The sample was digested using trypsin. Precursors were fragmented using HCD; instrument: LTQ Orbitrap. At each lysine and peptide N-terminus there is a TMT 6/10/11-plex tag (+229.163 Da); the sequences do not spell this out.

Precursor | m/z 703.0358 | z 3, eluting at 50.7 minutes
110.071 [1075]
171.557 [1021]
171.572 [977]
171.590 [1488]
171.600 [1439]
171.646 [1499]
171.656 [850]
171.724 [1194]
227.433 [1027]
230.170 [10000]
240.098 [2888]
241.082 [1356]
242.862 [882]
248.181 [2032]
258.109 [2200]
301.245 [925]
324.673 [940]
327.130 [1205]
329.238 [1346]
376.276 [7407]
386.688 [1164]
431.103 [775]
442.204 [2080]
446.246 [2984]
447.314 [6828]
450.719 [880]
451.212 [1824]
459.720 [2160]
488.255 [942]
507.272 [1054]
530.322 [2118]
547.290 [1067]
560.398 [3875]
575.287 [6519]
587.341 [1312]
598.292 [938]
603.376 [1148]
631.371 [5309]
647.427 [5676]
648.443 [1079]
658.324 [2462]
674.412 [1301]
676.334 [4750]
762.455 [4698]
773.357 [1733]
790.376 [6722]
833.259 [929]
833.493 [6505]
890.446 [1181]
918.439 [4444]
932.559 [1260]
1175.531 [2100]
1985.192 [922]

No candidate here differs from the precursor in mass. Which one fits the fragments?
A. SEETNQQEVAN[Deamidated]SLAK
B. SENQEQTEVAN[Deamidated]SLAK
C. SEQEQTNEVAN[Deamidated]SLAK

SEETNQQEVAN[Deamidated]SLAK, option A.

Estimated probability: 99%
Marked peaks:
376.276: y_1
447.314: y_2
560.398: y_3
647.427: y_4
762.455: y_5
833.493: y_6
932.559: y_7
446.246: b_2
575.287: b_3
676.334: b_4
790.376: b_5
918.439: b_6
1175.531: b_8
658.324: b_4-18
773.357: b_5-17
547.290: a_3
890.446: a_6
240.098: int QE-18
258.109: int QE
230.170: tag ion